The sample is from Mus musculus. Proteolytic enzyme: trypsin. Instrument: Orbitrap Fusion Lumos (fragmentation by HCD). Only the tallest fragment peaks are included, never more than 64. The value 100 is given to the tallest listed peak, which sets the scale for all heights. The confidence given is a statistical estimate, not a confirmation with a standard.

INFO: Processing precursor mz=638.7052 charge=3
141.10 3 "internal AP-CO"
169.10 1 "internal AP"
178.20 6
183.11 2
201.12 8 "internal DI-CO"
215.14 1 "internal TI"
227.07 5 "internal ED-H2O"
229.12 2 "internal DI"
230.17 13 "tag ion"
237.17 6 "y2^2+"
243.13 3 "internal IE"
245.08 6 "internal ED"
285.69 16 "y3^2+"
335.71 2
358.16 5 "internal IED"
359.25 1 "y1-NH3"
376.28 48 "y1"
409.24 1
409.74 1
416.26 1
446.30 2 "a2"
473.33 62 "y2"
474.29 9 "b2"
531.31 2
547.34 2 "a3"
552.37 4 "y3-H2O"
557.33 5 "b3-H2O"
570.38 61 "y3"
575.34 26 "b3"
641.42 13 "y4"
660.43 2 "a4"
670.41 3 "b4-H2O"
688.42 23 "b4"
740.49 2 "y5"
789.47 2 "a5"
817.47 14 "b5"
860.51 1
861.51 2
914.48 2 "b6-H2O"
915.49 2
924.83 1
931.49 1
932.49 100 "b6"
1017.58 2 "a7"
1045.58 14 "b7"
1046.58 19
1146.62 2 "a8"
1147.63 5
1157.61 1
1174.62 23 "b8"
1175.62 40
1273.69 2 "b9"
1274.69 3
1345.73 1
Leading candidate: (tmt)-PFTIEDIEVAPPK(tmt), 0.99
Mods: a TMT 6/10/11-plex tag on the N-terminus and a TMT 6/10/11-plex tag on K13
Calculated mass: 1913.0916 Da
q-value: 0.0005
Protein's organism: Mus musculus
Neutral mass: 1913.094 Da